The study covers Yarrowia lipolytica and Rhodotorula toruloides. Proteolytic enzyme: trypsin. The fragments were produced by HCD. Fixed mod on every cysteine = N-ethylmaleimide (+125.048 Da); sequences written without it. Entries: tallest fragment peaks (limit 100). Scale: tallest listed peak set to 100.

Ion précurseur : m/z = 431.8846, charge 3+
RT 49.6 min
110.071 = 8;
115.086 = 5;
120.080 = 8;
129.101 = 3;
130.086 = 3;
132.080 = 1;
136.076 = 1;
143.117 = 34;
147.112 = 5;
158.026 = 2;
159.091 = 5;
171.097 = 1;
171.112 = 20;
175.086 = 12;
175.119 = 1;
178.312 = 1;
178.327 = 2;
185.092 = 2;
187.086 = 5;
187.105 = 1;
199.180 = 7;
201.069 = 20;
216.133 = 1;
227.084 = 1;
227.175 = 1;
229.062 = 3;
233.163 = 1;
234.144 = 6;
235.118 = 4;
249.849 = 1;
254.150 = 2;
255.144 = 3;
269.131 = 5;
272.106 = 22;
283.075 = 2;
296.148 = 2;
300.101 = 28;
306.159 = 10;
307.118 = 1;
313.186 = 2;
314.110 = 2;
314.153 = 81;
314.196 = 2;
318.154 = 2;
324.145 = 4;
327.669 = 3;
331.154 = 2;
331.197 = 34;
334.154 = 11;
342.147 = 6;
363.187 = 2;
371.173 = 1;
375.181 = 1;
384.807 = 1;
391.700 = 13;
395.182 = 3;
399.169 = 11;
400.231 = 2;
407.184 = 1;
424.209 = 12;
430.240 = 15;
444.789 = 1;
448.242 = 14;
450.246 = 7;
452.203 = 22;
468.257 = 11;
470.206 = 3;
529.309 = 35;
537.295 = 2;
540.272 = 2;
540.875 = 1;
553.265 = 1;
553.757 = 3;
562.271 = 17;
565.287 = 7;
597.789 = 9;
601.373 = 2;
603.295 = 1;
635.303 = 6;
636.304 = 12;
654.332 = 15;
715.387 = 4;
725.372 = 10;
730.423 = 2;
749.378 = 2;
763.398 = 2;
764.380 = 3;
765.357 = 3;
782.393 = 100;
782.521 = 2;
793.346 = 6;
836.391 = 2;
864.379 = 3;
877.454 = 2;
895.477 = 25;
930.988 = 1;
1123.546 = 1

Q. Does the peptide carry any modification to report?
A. No modifications to list.

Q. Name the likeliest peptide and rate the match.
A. VACIGAWHPSK
Confidence in the match: 99%

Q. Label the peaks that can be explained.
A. 782.393 (y7), 314.153 (internal CI-CO), 331.197 (y3), 143.117 (a2), 300.101 (internal AC), 895.477 (y8), 272.106 (internal AC-CO), 452.203 (internal GAWH), 171.112 (b2), 562.271 (y9(2+)), 654.332 (y5), 448.242 (y8(2+)), 391.700 (y7(2+)), 468.257 (y4), 399.169 (b3), 725.372 (y6), 597.789 (y10(2+)), 110.071 (Imm-H), 450.246 (y4-H2O), 234.144 (y2), 342.147 (internal CI), 159.091 (Imm-W), 147.112 (y1), 324.145 (internal WH), 235.118 (internal HP), 327.669 (y5(2+)), 395.182 (internal AWH), 470.206 (internal ACIG), 764.380 (y7-H2O), 129.101 (y1-H2O), 130.086 (y1-NH3), 553.757 (y9-NH3(2+)), 313.186 (y3-H2O), 296.148 (internal WH-CO), 363.187 (y6(2+)), 185.092 (internal PS), 375.181 (y9(3+)), 553.265 (y9-H2O(2+)), 371.173 (a3), 216.133 (y2-H2O)